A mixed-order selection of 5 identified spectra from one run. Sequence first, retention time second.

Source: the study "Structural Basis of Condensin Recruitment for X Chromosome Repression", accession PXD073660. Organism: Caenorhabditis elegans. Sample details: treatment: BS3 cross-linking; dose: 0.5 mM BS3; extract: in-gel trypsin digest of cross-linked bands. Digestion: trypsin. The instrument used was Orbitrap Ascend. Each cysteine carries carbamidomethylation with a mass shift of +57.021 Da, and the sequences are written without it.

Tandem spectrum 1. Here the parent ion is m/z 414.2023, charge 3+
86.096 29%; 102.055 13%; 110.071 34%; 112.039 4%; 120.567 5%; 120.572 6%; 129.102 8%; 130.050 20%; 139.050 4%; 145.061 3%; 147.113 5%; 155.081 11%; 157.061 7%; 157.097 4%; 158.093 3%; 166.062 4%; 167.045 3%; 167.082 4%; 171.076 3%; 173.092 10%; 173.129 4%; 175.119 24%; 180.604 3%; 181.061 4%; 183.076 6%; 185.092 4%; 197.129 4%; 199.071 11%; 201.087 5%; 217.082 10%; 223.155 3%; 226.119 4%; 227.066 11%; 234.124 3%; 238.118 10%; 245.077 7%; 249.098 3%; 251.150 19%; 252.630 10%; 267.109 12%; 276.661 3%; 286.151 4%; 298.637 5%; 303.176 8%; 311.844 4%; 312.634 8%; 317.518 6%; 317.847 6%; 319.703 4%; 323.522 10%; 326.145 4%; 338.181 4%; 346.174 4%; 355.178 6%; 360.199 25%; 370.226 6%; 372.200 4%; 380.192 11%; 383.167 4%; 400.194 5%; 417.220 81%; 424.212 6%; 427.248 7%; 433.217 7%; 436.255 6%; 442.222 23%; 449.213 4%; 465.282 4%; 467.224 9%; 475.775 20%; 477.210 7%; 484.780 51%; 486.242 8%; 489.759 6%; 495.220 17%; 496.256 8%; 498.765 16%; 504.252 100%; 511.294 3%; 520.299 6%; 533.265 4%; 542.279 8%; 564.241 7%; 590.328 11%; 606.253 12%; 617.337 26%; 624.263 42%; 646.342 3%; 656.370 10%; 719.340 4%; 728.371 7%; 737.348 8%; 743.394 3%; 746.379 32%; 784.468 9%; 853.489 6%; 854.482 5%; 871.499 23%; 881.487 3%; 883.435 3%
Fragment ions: 175.119 y1 +R | 303.176 y2 +Q | 360.199 y3 +G | 180.604 y3++ | 417.220 y4 +G | 504.252 y5 +S | 252.630 y5++ | 617.337 y6 +L | 746.379 y7 +E | 883.435 y8 +H | 442.222 y8++ | 498.765 y9++ +L | 542.279 y10++ +S | 245.077 b2 +(+42.01)-DS | 495.220 b4 +LH | 624.263 b5 +E | 312.634 b5++ | 737.348 b6 +L | 158.093 y1-NH3 | 286.151 y2-NH3 | 400.194 y4-NH3 | 486.242 y5-H2O | 728.371 y7-H2O | 433.217 y8-H2O++ | 489.759 y9-H2O++ | 227.066 b2-H2O | 477.210 b4-H2O | 606.253 b5-H2O | 719.340 b6-H2O | 130.050 a1 | 217.082 a2 | 467.224 a4 | 145.061 SG internal | 223.155 LH-CO internal | 249.098 HE-H2O internal | 251.150 LH internal | 267.109 HE internal | 338.181 SLH internal | 380.192 LHE internal | 86.096 immonium L/I | 102.055 immonium E | 110.071 immonium H
Call: (+42.01)-DSLHELSGGQR [fairly high, 90%]
Eluted at 22.7 min

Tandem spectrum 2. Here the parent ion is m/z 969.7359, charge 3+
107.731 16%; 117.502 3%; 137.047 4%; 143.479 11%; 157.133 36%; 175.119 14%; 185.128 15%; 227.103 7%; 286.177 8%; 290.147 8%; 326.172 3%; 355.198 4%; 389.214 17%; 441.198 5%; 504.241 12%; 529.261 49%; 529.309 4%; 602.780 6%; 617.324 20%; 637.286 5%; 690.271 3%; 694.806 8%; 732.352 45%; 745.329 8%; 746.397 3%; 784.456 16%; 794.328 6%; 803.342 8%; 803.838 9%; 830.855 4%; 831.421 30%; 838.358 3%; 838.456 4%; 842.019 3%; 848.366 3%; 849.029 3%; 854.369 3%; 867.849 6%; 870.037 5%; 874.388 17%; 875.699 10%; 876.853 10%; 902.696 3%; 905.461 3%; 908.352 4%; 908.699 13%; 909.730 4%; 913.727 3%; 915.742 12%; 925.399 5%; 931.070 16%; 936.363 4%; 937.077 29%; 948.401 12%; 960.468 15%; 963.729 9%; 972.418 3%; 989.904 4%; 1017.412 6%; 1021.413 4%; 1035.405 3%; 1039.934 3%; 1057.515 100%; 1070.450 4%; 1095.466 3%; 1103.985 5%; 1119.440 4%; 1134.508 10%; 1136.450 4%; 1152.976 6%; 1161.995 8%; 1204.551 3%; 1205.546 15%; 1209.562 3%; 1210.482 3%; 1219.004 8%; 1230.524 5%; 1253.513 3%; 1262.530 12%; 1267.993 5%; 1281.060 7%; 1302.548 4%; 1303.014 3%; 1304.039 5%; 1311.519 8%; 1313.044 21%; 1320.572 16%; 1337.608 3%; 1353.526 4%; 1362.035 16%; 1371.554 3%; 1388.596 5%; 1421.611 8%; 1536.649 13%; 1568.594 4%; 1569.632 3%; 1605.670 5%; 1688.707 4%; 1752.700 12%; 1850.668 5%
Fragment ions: 175.119 y1 +R | 290.147 y2 +D | 389.214 y3 +V | 504.241 y4 +D | 617.324 y5 +L | 732.352 y6 +D | 831.421 y7 +V | 960.468 y8 +E | 1057.515 y9 +P | 529.261 y9++ | 1204.551 y10 +M(+15.99) | 602.780 y10++ | 1371.554 y11 +S(+79.97) | 1017.412 y17++ | 1095.466 y18++ +R | 1152.976 y19++ +D | 1210.482 y20++ +D | 1267.993 y21++ +D | 1311.519 y22++ +S | 1362.035 y23++ +T | 185.128 b2 +AL | 286.177 b3 +T | 874.388 b8 | 1134.508 b10 +PY | 1205.546 b11 +A | 1320.572 b12 +D | 1421.611 b13 +T | 1536.649 b14 +D | 1850.668 b16 +S(+79.97)M(+15.99) | 1353.526 y11-H2O | 637.286 y11-H3PO4++ | 1388.596 y12-H3PO4 | 694.806 y12-H3PO4++ | 1569.632 y13-H2O | 745.329 y13-H3PO4++ | 838.358 y15-H3PO4++ | 1103.985 y19-H3PO4++ | 1219.004 y21-H3PO4++ | 1262.530 y22-H3PO4++ | 1303.014 y22-NH3++ | 1313.044 y23-H3PO4++ | 355.198 b4-H2O | 1302.548 b12-H2O | 1605.670 b15-H3PO4 | 803.342 b15-H3PO4++ | 1752.700 b16-H3PO4 | 876.853 b16-H3PO4++ | 989.904 b18-H3PO4++ | 157.133 a2 | 937.077 prec-H3PO4+++ | 948.401 prec-CH4SO+++ | 963.729 prec-H2O+++ | 227.103 PE internal | 326.172 PEV internal | 441.198 PEVD internal | 803.838 b15-H3PO4++ M+1
Call: ALTSDDDRPYADTDS(+79.97)M(+15.99)PEVDLDVDR [high, 99%]
Eluted at 46.7 min

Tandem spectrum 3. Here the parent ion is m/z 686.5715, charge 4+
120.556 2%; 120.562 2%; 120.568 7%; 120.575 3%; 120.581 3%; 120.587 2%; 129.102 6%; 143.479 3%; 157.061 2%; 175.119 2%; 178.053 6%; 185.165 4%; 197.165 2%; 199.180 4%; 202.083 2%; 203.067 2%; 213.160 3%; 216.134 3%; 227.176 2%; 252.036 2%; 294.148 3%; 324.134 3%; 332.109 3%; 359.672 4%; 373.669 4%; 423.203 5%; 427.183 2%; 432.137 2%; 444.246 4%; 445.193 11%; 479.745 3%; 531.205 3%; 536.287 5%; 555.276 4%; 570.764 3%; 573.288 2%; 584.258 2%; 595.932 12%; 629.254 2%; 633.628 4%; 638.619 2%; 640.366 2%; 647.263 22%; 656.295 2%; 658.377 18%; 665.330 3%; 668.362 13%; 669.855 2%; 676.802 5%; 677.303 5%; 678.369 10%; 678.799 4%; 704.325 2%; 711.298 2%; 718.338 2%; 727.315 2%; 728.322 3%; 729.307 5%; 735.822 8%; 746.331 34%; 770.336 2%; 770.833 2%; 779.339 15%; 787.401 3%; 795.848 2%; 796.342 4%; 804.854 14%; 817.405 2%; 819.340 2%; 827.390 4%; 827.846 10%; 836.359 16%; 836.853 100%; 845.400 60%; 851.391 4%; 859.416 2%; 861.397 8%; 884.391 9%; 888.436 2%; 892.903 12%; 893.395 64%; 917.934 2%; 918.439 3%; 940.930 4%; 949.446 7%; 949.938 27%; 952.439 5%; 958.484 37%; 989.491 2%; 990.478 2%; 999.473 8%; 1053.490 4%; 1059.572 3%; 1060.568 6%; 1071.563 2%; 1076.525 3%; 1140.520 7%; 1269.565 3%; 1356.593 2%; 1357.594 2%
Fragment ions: 294.148 y2 +M(+15.99)K | 536.287 y4 +NK | 665.330 y5 +E | 851.391 y7 +GE | 952.439 y8 +T | 1053.490 y9 +T | 1140.520 y10 +S | 570.764 y10++ | 1269.565 y11 +E | 1356.593 y12 +S | 678.799 y12++ | 735.822 y13++ +N | 779.339 y14++ +S | 836.853 y15++ +N(+0.98) | 893.395 y16++ +L | 595.932 y16+++ | 949.938 y17++ +I | 633.628 y17+++ | 999.473 y18++ +V | 216.134 b2 +SK | 647.263 b6 | 324.134 b6++ | 746.331 b7 +V | 373.669 b7++ | 845.400 b8 +V | 423.203 b8++ | 958.484 b9 +I | 479.745 b9++ | 1071.563 b10 +L | 129.102 y1-H2O | 888.436 y8-CH4SO | 989.491 y9-CH4SO | 1076.525 y10-CH4SO | 727.315 y13-NH3++ | 770.336 y14-H2O++ | 770.833 y14-NH3++ | 804.854 y15-CH4SO++ | 827.846 y15-H2O++ | 861.397 y16-CH4SO++ | 884.391 y16-H2O++ | 917.934 y17-CH4SO++ | 940.930 y17-H2O++ | 629.254 b6-H2O | 728.322 b7-H2O | 729.307 b7-NH3 | 827.390 b8-H2O | 718.338 a7 | 817.405 a8 | 185.165 VI-CO internal | 199.180 IL-CO internal | 202.083 SN internal | 203.067 DS internal | 213.160 VI internal | 227.176 IL internal | 432.137 DSND internal | 918.439 y17-CH4SO++ M+1 | 1357.594 y12 M+1
Call: SKDSNDVVILN(+0.98)SNSESTTGEENKM(+15.99)K [fairly high, 95%]
Eluted at 27.8 min

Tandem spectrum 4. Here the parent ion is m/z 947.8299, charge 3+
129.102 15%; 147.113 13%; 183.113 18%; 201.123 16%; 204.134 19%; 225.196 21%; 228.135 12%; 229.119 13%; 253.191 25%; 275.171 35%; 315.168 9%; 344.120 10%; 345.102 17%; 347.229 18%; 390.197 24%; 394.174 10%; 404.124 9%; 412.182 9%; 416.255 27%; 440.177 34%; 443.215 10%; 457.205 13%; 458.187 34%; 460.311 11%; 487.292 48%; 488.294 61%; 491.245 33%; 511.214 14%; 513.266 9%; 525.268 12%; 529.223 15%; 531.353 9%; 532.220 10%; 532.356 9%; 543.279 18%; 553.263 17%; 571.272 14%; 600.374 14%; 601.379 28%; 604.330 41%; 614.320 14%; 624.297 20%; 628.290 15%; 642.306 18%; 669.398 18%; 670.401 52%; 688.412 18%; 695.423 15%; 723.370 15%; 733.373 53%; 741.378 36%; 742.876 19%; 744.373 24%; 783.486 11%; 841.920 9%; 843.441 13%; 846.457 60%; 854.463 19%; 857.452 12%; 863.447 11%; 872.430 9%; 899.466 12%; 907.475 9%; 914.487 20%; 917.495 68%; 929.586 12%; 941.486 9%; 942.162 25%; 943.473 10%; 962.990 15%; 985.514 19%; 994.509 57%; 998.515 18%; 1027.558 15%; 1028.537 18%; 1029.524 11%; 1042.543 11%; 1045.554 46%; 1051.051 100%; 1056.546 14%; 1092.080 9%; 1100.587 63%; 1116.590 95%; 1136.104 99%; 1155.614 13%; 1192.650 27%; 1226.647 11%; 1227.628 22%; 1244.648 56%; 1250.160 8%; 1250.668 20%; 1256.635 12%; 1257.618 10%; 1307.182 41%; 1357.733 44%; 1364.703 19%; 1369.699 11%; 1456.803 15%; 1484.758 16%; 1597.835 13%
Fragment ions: 147.113 y1 +K | 204.134 y2 +G | 275.171 y3 +A | 390.197 y4 +D | 491.245 y5 +T | 604.330 y6 +L | 733.373 y7 +E | 846.457 y8 +L | 917.495 y9 +A | 1045.554 y10 +Q | 1116.590 y11 +A | 1244.648 y12 +Q | 1357.733 y13 +L | 1456.803 y14 +V | 914.487 y17++ +QDK | 994.509 y18++ +C | 1051.051 y19++ +L | 1100.587 y20++ +V | 1136.104 y21++ +A | 1192.650 y22++ +I | 1250.160 y23++ +D | 1307.182 y25++ +GG | 1364.703 y26++ +N(+0.98) | 229.119 b2 +LN(+0.98) | 458.187 b5 +GGD | 571.272 b6 +I | 642.306 b7 +A | 741.378 b8 +V | 854.463 b9 +L | 742.876 b14++ | 1597.835 b15 +L | 863.447 b16++ +Q | 962.990 b18++ +AQ | 998.515 b19++ +A | 1226.647 b23++ | 129.102 y1-H2O | 1227.628 y12-NH3 | 614.320 y12-NH3++ | 985.514 y18-H2O++ | 1042.543 y19-NH3++ | 1092.080 y20-NH3++ | 440.177 b5-H2O | 553.263 b6-H2O | 624.297 b7-H2O | 723.370 b8-H2O | 201.123 a2 | 543.279 a6 | 345.102 N(+0.98)GGD internal | 404.124 CQD internal | 532.220 CQDK internal | 1250.668 y23++ M+1
Call: LN(+0.98)GGDIAVLCQDKVLQAQALELTDAGK [high, 98%]
Eluted at 60.1 min

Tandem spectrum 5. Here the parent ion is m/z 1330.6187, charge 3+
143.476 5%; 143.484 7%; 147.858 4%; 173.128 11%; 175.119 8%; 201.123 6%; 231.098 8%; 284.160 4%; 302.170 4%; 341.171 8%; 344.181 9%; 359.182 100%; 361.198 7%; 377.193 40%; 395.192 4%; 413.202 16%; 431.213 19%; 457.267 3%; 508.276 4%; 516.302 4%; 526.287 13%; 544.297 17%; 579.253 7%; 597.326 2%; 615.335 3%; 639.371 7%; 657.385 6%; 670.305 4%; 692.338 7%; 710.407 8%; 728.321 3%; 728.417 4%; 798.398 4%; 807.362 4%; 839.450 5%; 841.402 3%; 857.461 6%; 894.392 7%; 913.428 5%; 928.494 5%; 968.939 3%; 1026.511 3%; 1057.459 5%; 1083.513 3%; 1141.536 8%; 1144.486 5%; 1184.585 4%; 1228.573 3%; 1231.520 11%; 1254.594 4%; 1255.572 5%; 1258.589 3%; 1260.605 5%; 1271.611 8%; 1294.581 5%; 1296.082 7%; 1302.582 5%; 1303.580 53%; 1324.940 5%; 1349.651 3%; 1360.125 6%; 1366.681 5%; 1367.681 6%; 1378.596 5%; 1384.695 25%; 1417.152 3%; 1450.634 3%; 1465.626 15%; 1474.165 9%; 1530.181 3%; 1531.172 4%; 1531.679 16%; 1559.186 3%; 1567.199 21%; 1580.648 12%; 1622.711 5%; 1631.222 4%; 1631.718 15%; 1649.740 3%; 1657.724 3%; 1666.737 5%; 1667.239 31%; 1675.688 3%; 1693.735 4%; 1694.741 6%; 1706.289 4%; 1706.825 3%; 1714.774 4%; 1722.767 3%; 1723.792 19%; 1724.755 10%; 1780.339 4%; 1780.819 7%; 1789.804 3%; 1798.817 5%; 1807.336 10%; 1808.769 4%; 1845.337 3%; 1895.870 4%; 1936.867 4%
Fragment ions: 175.119 y1 +R | 377.193 y2 +W(+15.99) | 579.253 y4 +SD | 692.338 y5 +I | 807.362 y6 +D | 894.392 y7 +S | 1057.459 y8 +Y | 1144.486 y9 +S | 1231.520 y10 +S | 1378.596 y11 +F | 1465.626 y12 +S | 1580.648 y13 +D | 1693.735 y14 +I | 1808.769 y15 +D | 1936.867 y16 +K | 968.939 y16++ | 1303.580 y22++ | 1360.125 y23++ +I | 1417.152 y24++ +N | 1474.165 y25++ +N | 1531.679 y26++ +D | 1567.199 y27++ +A | 1631.718 y28++ +E | 1667.239 y29++ +A | 1723.792 y30++ +I | 1780.339 y31++ +I | 201.123 b2 +SI | 302.170 b3 +T | 431.213 b4 +E | 544.297 b5 +I | 657.385 b6 +I | 728.417 b7 +A | 857.461 b8 +E | 928.494 b9 +A | 1271.611 b12 +DNN | 1384.695 b13 +I | 1649.740 b30++ | 1706.289 b31++ +I | 1807.336 b33++ +SD | 359.182 y2-H2O | 1294.581 y22-H2O++ | 1622.711 y28-H2O++ | 1714.774 y30-H2O++ | 284.160 b3-H2O | 413.202 b4-H2O | 526.287 b5-H2O | 639.371 b6-H2O | 710.407 b7-H2O | 839.450 b8-H2O | 1254.594 b12-NH3 | 1366.681 b13-H2O | 1367.681 b13-NH3 | 1798.817 b33-NH3++ | 173.128 a2 | 516.302 a5 | 1324.940 prec-NH3+++ | 231.098 TE internal | 344.181 ITE internal | 457.267 ITEI internal | 670.305 PSEQID internal | 1694.741 y14 M+1
Call: SITEIIAEADNNIPSEQIDKDIDSFSSYSDISDW(+15.99)R [fairly high, 90%]
Eluted at 64.1 min